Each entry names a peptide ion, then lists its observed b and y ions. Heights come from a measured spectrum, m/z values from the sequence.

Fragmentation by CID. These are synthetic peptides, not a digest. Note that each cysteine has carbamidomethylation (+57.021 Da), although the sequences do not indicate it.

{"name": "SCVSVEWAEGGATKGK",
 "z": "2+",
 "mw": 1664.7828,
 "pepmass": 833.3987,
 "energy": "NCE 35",
 "moz": [1133.5586,1004.5160,818.4366,1319.6591,618.3569,709.8674,747.3995,660.3331,1232.6270,1233.5205,789.8827,1418.7274,1048.4404,919.3978,347.1384,731.8352,561.3355,1334.5681,1519.6846,616.8171,662.2814,434.1704,433.2769,1462.6631,248.0699,533.2388,332.2292,504.3140,848.3607,502.7616,1105.4619,1162.4834,567.2829,374.2034],
 "abundance": [100,84,57,51,50,40,39,27,22,15,12,10,9,8,8,8,7,7,7,6,6,6,6,5,5,5,5,5,4,3,2,2,1,1],
 "annotation": ["y11","y10","y9","y13","y7","y14++","y8","y13++","y12","b12","y15++","y14","b9","b8","b3","b14++","y6","b13","b15","y12++","b6","b4","y4","b14","b2","b5","y3","y5","b7","y10++","b10","b11","y11++","y8++"]}

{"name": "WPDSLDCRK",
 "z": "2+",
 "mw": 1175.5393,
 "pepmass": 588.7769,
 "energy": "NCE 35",
 "moz": [495.7373,463.2446,447.2109,714.3093,778.3876,893.4146,389.6974,578.2715,990.4673,399.1663,515.7242,691.3556,284.1393,1030.4410,486.1983,346.1814,599.2824,303.2139,874.3400],
 "abundance": [100,98,86,78,53,40,28,28,24,23,18,14,8,6,6,5,4,4,3],
 "annotation": ["y8++","y3","y7++","b6","y6","y7","y6++","y4","y8","b3","b8++","y5","b2","b8","b4","y5++","b5","y2","b7"]}

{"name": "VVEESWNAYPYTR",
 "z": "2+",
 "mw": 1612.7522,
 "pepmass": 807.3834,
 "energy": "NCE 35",
 "moz": [536.2827,1078.4840,699.3461,915.4207,884.4261,1070.5054,1157.5375,770.3832,730.3406,844.3835,708.3149,1286.5801,1415.6227,457.2293,544.2613,328.1867,1175.5367,439.2299,757.8492,643.7936,1439.6478,1338.6001,579.2723,442.7167,276.1666,1514.6910],
 "abundance": [100,82,79,37,24,17,16,16,9,9,7,7,6,6,4,3,2,1,1,1,1,1,1,1,1,1],
 "annotation": ["y4","b9","y5","b8","y7","y8","y9","y6","b6","b7","y11++","y10","y11","b4","b5","b3","b10","y3","y12++","y10++","b12","b11","y9++","y7++","y2","y12"]}

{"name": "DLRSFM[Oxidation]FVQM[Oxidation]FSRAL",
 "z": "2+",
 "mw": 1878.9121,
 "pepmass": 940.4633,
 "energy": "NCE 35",
 "moz": [882.9498,868.4346,839.3975,826.4078,967.5030,1012.4921,913.4236,1114.5714,740.3760,1495.7073,1140.5507,619.3198,761.3469,593.3406,446.2722,766.3552,717.8309,385.2194,1408.6752,1287.5861,644.2966,1261.6068,359.2401,631.3070,748.3572,472.2514,1521.6865,1434.6544,484.2551,570.7789,457.2155,1651.8083,1677.7876],
 "abundance": [100,6,5,4,3,3,3,2,2,2,2,2,1,1,1,1,1,1,1,1,1,1,1,1,1,1,1,1,1,1,1,1,1],
 "annotation": ["y14++","y7","b13++","y13++","y8","b8","b7","y9","y6","y12","b9","b5","b12++","y5","y4","b6","b11++","b3","y11","b10","b10++","y10","y3","y10++","y12++","b4","b12","b11","y8++","b9++","b7++","y13","b13"]}

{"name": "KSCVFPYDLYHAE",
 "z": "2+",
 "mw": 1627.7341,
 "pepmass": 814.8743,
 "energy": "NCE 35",
 "moz": [741.3477,1007.4469,705.8292,1273.5922,1154.5153,997.4448,622.3018,632.3038,356.1565,1110.5288,1500.6464,747.3308,475.2333,750.8268,1253.5837,519.2198,1413.6144,882.4178,910.3941,376.1649,707.3108,719.3545,1410.6511,555.7681,637.2997,627.2955,499.2260,504.2271,374.1690,360.1809,441.7126,1481.6882],
 "abundance": [100,99,91,59,47,38,37,27,19,17,13,10,10,9,9,7,6,5,5,4,4,3,3,2,2,2,1,1,1,1,1,1],
 "annotation": ["b12++","y8","b11++","b10","y9","b8","b5","y5","y3","b9","y12","y6","b4","y12++","y10","y4","y11","b7","y7","b3","y11++","b6","b11","b9++","b10++","y10++","b8++","y8++","y6++","b6++","b7++","b12"]}

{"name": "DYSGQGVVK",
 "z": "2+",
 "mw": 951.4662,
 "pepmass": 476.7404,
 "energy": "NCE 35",
 "moz": [674.3832,587.3511,279.0975,366.1296,806.3679,246.1812,707.2995,402.2711,419.2269,147.1128,551.2096,530.3297,337.6952,294.1792,345.2496,423.1510,608.2311,265.6685,837.4465],
 "abundance": [100,44,30,8,7,7,6,5,3,2,2,2,2,2,1,1,1,1,1],
 "annotation": ["y7","y6","b2","b3","b8","y2","b7","y4","y8++","y1","b5","y5","y7++","y6++","y3","b4","b6","y5++","y8"]}

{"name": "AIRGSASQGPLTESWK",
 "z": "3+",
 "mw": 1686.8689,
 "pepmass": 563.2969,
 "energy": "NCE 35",
 "moz": [430.7292,459.2400,860.4512,771.3890,771.4108,917.4727,414.7198,828.4323,650.3144,549.2667,386.2090,556.3202,523.2693,519.7881,643.3522,420.2242,634.8333,763.3985,463.2462,678.3493,333.1921,752.3812,570.3120,322.1797,485.2831,398.2510,602.3038,341.2296,674.3306,325.6609,185.1284,1045.5312,925.4850,278.6637,1038.5691,382.2029,243.1452,808.9232,566.7853,275.1370,171.1184,1139.6167,167.0997,1268.6593,1132.5634],
 "abundance": [100,71,65,64,64,53,52,44,38,37,27,24,22,18,18,12,11,10,10,9,8,7,6,6,6,5,4,4,4,2,1,1,1,1,1,1,1,1,1,1,1,1,1,1,1],
 "annotation": ["y7++","y8++","y7","b15++","b8","y8","b9++","b9","y5","y4","b8++","b6","y9++","b11++","b7","y3","b13++","y6","b10++","b14++","y2","y14++","b12++","b7++","b5","b4","y11++","b3","y13++","y5++","b2","y9","b10","b6++","b11","y6++","b5++","y15++","y10++","y4++","b3++","b12","y2++","b13","y10"]}

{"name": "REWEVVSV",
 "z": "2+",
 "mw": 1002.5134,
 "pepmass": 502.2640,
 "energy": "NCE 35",
 "moz": [799.4097,443.7245,205.1183,700.3413,403.2551,886.4418,400.2085,304.1867,472.2303,286.1510,601.2729,718.3770,301.1401,532.2977,847.4196],
 "abundance": [100,93,47,31,27,22,17,16,7,5,4,2,1,1,1],
 "annotation": ["b6","b7++","y2","b5","y4","b7","b6++","y3","b3","b2","b4","y6","b4++","y5","y7"]}

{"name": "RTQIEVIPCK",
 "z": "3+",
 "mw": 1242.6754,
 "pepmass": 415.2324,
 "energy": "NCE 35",
 "moz": [404.1962,364.2085,314.6743,616.3487,727.4097,628.3413,517.2803,499.2987,386.2146,420.7505,308.6780,250.1530,259.1438,745.3913,373.1993,429.7413,202.6017,549.2922,258.1561,840.4938,147.1128,307.1435,544.2944,193.6110,469.2769,493.7706,154.0754],
 "abundance": [100,52,52,46,37,28,25,22,20,17,14,9,8,7,6,3,3,2,2,1,1,1,1,1,1,1,1],
 "annotation": ["y3","b6++","b5++","y5","b6","b5","y4","b4","b3","b7++","y5++","b4++","y4++","y6","y6++","y7++","y3++","b9++","b2","b7","y1","y2","y9++","b3++","b8++","y8++","y2++"]}

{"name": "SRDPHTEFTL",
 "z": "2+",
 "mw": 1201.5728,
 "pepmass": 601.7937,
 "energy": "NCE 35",
 "moz": [593.2791,359.1674,536.2463,485.7225,844.4199,412.1883,823.3693,970.4377,694.3267,380.2180,233.1496,244.1404,558.2776,509.2606,747.3672,347.6670,456.2201,959.4469,480.2271,610.3083,297.1432,1071.4854,374.1872],
 "abundance": [100,85,79,53,42,23,21,11,8,5,5,4,3,3,2,2,2,2,1,1,1,1,1],
 "annotation": ["b5","b3","b9++","b8++","y7","b7++","b7","b8","b6","y3","y2","b2","y9++","y4","y6","b6++","b4","y8","y8++","y5","b5++","b9","y6++"]}